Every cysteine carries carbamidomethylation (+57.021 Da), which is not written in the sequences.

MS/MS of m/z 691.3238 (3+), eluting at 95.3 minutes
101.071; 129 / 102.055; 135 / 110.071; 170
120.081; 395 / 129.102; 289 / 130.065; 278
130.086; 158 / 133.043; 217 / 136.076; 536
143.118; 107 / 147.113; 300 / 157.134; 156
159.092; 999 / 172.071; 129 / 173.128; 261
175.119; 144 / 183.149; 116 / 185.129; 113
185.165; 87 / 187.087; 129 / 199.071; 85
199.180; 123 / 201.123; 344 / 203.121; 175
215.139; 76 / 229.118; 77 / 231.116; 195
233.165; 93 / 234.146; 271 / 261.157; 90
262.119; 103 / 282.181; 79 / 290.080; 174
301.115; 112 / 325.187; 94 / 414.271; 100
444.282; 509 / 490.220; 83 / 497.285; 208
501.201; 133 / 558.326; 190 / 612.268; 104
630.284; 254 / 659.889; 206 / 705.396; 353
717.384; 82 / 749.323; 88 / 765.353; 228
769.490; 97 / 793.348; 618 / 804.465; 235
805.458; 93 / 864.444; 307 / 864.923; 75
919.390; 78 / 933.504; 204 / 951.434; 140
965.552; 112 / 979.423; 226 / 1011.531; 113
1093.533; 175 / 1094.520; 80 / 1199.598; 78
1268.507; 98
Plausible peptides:
  REDAGTYWCEVFNPISK | near certain
Mass error: +1.3 ppm
Bond coverage: 10 of 16
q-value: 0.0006
Taxon: Homo sapiens
Labelled peaks:
* 147.113 = y1
* 234.146 = y2
* 444.282 = y4
* 558.326 = y5
* 705.396 = y6
* 804.465 = y7
* 933.504 = y8
* 1093.533 = y9
* 630.284 = b6
* 793.348 = b7
* 979.423 = b8
* 490.220 = b8++
* 1268.507 = b10
* 129.102 = y1-H2O
* 130.086 = y1-NH3
* 612.268 = b6-H2O
* 765.353 = a7
* 951.434 = a8
* 173.128 = IS-CO internal
* 201.123 = IS internal
* 229.118 = EV internal
* 262.119 = FN internal
* 290.080 = CE internal
* 325.187 = NPI internal
* 102.055 = Imm-E
* 120.081 = Imm-F
* 133.043 = Imm-C(cam)
* 136.076 = Imm-Y
* 159.092 = Imm-W

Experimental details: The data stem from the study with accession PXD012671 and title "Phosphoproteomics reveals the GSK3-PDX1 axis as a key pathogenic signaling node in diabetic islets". Species listed for the study: Homo sapiens and Mus musculus. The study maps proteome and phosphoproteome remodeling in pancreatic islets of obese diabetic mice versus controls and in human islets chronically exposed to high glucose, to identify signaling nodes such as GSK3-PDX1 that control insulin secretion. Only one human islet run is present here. Conditions of this sample: material: pancreatic islets. The digestion used trypsin. MS instrument: Q Exactive | fragmentation: HCD.